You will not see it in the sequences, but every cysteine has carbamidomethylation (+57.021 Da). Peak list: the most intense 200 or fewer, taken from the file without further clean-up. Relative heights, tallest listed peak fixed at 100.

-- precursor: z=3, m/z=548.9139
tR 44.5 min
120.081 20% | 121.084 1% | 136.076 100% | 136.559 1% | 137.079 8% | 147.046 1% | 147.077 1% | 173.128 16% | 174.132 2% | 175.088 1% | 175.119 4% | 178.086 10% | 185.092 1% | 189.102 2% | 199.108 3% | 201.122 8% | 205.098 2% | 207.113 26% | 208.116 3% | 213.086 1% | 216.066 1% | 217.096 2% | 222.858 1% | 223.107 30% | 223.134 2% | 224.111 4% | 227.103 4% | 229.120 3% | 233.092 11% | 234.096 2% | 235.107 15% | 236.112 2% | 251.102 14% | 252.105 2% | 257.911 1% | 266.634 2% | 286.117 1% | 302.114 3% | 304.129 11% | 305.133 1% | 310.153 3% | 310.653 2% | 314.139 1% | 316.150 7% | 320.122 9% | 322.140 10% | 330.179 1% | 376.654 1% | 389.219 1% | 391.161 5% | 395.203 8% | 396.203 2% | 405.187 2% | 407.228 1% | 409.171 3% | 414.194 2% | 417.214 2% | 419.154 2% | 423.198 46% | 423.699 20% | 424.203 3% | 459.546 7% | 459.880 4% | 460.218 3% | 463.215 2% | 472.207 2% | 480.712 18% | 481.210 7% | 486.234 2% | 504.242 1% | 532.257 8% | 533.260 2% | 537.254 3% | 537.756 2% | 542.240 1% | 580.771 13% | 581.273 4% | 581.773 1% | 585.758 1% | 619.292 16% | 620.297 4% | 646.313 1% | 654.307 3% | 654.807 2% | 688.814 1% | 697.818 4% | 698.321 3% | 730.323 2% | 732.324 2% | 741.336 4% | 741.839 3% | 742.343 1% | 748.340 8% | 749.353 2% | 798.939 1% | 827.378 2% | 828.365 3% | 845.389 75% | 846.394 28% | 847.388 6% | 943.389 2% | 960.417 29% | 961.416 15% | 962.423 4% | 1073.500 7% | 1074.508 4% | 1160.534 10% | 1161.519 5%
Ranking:
- YSSFSIDPESHGYR (confident, 99%)
Modified residues: none; Molecular formula: C73H101N19O25; Calculated mass: 1643.7216 Da; Precursor error: -1.1 ppm; Cleavages seen: 12 of 13; Protein: Fibrinogen C-terminal domain-containing protein (LOC127374614, A0A8C4DSV2); Residues: 159-172; Residues the ladder does not order: G12-Y13
Peak identities:
* 136.076 = imm(Y)
* 845.389 = y7+
* 423.198 = y7++
* 223.107 = a2+
* 960.417 = y8+
* 846.394 = y7+ iso1
* 207.113 = int SF-CO
* 423.699 = y7++ iso1
* 120.081 = imm(F)
* 480.712 = y8++
* 619.292 = y5+
* 173.128 = int SI-CO
* 235.107 = int SF
* 961.416 = y8+ iso1
* 251.102 = b2+
* 580.771 = y10++
* 233.092 = b2-H2O+
* 304.129 = int SSF-H2O
* 1160.534 = y10+
* 322.140 = int SSF
* 320.122 = b3-H2O+
* 532.257 = y4+
* 201.122 = int SI
* 395.203 = y3+
* 748.340 = y6+
* 137.079 = imm(Y) iso1
* 1073.500 = y9+
* 316.150 = int SID
* 481.210 = y8++ iso1
* 581.273 = y10++ iso1
* 620.297 = y5+ iso1
* 741.336 = y13++
* 1074.508 = y9+ iso1
* 224.111 = a2+ iso1
* 962.423 = y8+ iso2
* 175.119 = y1+
* 697.818 = y12++
* 227.103 = int PE
* 698.321 = y12++ iso1
* 654.307 = y11++
* 409.171 = int SSFS
* 424.203 = y7++ iso2
* 208.116 = int SF-CO iso1
* 828.365 = y7-NH3+
* 199.108 = int PE-CO
* 310.153 = y5++
* 537.254 = y9++
* 741.839 = y13++ iso1
* 229.120 = int ID
* 654.807 = y11++ iso1
* 463.215 = int FSID
* 537.756 = y9++ iso1
* 943.389 = y8-NH3+
* 414.194 = y7-H2O++
* 827.378 = y7-H2O+
* 732.324 = y13-H2O++
* 217.096 = int SF-H2O
* 252.105 = b2+ iso1
* 730.323 = y6-H2O+
* 236.112 = int SF iso1
* 533.260 = y4+ iso1
* 234.096 = b2-H2O+ iso1
* 396.203 = y3+ iso1
* 310.653 = y5++ iso1
* 174.132 = int SI-CO iso1
* 266.634 = y4++
* 121.084 = imm(F) iso1
* 185.092 = int DP-CO
* 581.773 = y10++ iso2
* 742.343 = y13++ iso2
* 688.814 = y12-H2O++
* 213.086 = int DP
* 305.133 = int SSF-H2O iso1

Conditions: Sample source (organism): Dicentrarchus labrax. Conditions of this sample: material: blood serum. The digest was prepared with trypsin. The peptides were measured on Orbitrap Exploris 480.